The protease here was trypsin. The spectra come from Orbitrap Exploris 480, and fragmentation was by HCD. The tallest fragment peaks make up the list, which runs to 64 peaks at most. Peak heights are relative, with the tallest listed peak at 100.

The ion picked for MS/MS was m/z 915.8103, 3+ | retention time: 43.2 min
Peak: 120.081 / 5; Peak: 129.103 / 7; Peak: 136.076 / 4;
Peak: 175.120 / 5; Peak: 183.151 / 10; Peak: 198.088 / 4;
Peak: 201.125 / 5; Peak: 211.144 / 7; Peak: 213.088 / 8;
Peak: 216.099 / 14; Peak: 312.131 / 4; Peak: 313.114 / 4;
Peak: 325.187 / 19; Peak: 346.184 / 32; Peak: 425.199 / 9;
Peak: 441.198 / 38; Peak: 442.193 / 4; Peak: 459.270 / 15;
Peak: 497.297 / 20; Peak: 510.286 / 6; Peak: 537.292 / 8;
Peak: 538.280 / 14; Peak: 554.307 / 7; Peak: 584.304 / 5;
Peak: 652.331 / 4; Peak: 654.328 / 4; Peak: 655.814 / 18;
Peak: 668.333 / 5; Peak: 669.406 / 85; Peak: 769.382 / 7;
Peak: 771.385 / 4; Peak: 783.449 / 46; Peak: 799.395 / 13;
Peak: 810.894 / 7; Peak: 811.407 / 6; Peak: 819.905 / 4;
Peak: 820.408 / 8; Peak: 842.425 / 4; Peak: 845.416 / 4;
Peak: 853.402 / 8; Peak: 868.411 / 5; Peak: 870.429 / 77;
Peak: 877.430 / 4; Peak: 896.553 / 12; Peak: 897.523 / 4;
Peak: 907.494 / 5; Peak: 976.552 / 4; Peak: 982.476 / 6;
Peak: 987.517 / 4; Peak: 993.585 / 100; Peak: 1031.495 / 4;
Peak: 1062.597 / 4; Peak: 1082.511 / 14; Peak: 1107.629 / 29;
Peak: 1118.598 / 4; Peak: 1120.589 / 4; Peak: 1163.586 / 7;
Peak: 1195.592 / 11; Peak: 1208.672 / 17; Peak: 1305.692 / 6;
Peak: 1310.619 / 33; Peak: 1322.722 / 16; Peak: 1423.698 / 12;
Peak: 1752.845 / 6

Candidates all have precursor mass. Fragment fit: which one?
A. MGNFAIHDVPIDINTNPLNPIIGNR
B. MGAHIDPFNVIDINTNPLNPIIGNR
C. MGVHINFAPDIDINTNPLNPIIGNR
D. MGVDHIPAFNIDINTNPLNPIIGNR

Candidate C: MGVHINFAPDIDINTNPLNPIIGNR.

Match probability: 0.99
Assigned peaks:
ion	m/z
immonium F	120.081
y1	175.120
internal-PL-CO	183.151
internal-NT-H2O	198.088
internal-PL	211.144
internal-PD	213.088
internal-NT	216.099
internal-NPL	325.187
y3	346.184
b4	425.199
internal-PDID	441.198
y4	459.270
y9(2+)	497.297
a5	510.286
b5	538.280
b6	652.331
b12(2+)	655.814
y6	669.406
b14(2+)	769.382
y7	783.449
b7	799.395
b15-H2O(2+)	810.894
b15(2+)	819.905
b15(2+)+i	820.408
b8-NH3	853.402
b16-NH3(2+)	868.411
b8	870.429
y9-NH3	976.552
y9	993.585
b10	1082.511
y10	1107.629
b11	1195.592
y11	1208.672
y12-NH3	1305.692
b12	1310.619
y12	1322.722
b13	1423.698
b16	1752.845